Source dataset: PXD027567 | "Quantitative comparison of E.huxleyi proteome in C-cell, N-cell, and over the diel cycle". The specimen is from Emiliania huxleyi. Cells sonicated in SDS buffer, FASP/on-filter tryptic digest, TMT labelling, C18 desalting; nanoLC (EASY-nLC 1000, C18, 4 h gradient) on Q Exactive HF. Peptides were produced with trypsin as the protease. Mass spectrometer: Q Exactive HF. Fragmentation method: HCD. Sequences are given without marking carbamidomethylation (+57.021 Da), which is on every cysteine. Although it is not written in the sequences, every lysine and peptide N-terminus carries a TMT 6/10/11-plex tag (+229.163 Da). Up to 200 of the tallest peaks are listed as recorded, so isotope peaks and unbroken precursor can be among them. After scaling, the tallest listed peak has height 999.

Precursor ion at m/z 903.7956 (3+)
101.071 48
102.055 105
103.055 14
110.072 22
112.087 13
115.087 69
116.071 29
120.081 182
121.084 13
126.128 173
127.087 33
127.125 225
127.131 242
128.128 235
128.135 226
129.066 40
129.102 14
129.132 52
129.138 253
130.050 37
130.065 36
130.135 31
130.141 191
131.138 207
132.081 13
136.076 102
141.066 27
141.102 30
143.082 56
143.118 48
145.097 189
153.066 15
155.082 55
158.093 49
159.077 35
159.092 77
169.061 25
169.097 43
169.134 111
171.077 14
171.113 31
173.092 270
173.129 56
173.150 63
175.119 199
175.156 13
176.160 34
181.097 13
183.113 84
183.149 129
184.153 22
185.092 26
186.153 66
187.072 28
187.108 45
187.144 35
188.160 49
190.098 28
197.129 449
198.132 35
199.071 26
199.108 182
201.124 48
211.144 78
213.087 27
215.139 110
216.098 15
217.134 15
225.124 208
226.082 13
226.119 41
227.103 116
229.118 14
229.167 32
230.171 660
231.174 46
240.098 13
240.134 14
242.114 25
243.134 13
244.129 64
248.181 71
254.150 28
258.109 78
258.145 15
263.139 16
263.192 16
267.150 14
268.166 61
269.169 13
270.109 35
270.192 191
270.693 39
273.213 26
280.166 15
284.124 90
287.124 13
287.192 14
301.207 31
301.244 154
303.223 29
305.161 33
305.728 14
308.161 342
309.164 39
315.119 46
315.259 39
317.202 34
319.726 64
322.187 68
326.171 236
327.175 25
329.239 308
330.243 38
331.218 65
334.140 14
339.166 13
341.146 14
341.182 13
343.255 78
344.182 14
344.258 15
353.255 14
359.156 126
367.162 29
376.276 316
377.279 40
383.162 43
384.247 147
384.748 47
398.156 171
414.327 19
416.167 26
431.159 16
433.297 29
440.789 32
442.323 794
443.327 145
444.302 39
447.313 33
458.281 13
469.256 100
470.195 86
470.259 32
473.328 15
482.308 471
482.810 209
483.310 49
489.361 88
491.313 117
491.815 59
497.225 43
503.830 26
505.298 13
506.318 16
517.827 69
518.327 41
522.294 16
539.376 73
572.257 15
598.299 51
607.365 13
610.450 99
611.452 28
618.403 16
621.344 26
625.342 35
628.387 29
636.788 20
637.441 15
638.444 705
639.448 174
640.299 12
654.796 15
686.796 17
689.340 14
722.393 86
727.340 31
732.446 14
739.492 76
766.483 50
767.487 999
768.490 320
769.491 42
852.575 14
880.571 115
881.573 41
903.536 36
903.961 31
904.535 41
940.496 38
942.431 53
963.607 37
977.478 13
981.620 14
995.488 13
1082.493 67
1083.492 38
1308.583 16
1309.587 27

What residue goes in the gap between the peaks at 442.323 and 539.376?
Between the peaks lies a gap of 97.053, matching proline (P), for which the residue mass is 97.053.

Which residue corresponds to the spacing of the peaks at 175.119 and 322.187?
A gap of 147.068 fits phenylalanine (F), residue mass 147.068.

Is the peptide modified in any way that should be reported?
Yes, it is modified: oxidation on M15.

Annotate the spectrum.
mz,ion
175.119,y1 +R
322.187,y2 +F
469.256,y3 +F
598.299,y4 +E
727.340,y5 +E
942.431,y7 +SQ
686.796,y11²⁺
329.239,b1 +V
442.323,b2 +L
539.376,b3 +P
638.444,b4 +V
767.487,b5 +E
880.571,b6 +I
981.620,b7 +T
158.093,y1-NH3
305.161,y2-NH3
1082.493,y9-CH4SO
1308.583,y11-CH4SO
654.796,y11-CH4SO²⁺
963.607,b7-H2O
301.244,a1
414.327,a2
610.450,a4
739.492,a5
852.575,a6
226.119,int TAA-H2O
244.129,int TAA
258.109,int AAD
284.124,int PEG
308.161,int PVE-H2O
326.171,int PVE
344.182,int EIT
359.156,int TAAD
431.159,int PEGM(+15.99)
101.071,Imm-Q
102.055,Imm-E
112.087,Imm-R-NH3
120.081,Imm-F
230.171,whole tag
126.128,reporter
127.125,reporter
127.131,reporter
128.128,reporter
128.135,reporter
129.132,reporter
129.138,reporter
130.135,reporter
130.141,reporter
131.138,reporter
121.084,Imm-F iso1
231.174,whole tag iso1
309.164,int PVE-H2O iso1
327.175,int PVE iso1
330.243,b1 iso1
443.327,b2 iso1
470.259,y3 iso1
611.452,a4 iso1
639.448,b4 iso1
768.490,b5 iso1
769.491,b5 iso2
881.573,b6 iso1
1083.492,y9-CH4SO iso1

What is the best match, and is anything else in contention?
VLPVEITAADVPEGM(+15.99)SQEEFFR (prob. 99%)

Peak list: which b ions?
b1, b2, b3, b4, b5, b6 and b7.